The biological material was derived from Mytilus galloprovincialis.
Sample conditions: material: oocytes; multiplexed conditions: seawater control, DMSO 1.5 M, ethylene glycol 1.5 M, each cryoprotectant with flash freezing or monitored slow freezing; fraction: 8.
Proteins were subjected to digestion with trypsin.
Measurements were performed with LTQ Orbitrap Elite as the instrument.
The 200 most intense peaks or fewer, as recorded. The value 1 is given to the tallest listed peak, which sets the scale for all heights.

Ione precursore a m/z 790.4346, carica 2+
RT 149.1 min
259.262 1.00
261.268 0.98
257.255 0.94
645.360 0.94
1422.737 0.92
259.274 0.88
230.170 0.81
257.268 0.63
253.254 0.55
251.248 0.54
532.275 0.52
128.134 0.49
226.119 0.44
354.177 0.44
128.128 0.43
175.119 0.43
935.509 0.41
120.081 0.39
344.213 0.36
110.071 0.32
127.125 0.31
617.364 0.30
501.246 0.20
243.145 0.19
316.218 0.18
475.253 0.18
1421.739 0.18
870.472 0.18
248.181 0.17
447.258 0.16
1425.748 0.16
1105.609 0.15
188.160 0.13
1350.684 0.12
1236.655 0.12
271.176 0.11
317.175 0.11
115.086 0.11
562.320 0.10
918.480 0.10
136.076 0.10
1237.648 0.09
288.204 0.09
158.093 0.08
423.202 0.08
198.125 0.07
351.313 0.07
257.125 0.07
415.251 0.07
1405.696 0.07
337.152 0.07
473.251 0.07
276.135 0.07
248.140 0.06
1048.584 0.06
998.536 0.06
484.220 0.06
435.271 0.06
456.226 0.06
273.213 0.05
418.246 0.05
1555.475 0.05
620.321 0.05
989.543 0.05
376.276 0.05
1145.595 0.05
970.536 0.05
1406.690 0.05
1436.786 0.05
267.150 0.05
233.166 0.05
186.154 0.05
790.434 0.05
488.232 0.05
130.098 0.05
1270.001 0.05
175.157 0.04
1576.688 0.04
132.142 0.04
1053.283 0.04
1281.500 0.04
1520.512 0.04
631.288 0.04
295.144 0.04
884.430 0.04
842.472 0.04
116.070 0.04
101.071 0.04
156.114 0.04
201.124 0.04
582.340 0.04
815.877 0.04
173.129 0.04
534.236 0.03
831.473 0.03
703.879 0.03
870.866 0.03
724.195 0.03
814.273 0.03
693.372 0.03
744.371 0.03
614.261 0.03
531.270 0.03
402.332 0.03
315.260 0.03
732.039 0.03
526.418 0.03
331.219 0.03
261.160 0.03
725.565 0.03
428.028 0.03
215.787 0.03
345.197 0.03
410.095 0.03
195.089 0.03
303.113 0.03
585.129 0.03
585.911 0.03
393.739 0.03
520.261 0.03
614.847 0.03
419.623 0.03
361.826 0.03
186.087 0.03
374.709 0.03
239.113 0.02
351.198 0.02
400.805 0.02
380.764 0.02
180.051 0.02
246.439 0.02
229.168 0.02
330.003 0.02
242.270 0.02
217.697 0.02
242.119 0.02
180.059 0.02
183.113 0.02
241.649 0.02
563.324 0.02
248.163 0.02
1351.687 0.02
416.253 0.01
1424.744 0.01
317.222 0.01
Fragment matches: 101.071 immonium Q, 120.081 immonium F, 127.125 reporter, 128.128 reporter, 128.134 reporter, 158.093 y1-NH3, 175.119 y1, 230.170 tag ion, 271.176 y2-NH3, 288.204 y2, 316.218 a1, 317.222 a1 M+1, 344.213 b1, 354.177 int PQQ, 418.246 y3-NH3, 423.202 int QFF, 435.271 y3, 447.258 a2, 475.253 b2, 501.246 int PQQF, 532.275 b3, 582.340 y4, 617.364 a4, 645.360 b4, 693.372 y5-NH3, 790.434 prec++, 842.472 a6, 870.472 b6, 918.480 y7-NH3, 935.509 y7, 970.536 a7, 998.536 b7, 1048.584 y8, 1105.609 y9, 1145.595 b8, 1236.655 y10, 1237.648 y10 M+1
Peptide candidates: {"[TMT6plex]-NMGLPQQFFLR": "confident"}
Modified residues: a TMT 6/10/11-plex tag on the N-terminus | Molecular formula: C70[13C]4H115N18[15N]O17S | Monoisotopic mass: 1578.8544 Da | Bond coverage: 9 of 10 | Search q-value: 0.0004 | Protein: Niemann-Pick C1 protein (MGAL_10B056956, A0A8B6FCZ5) | Protein positions: 92-102 | Precursor neutral mass: 1578.855 Da | Order taken from the database: P5-Q6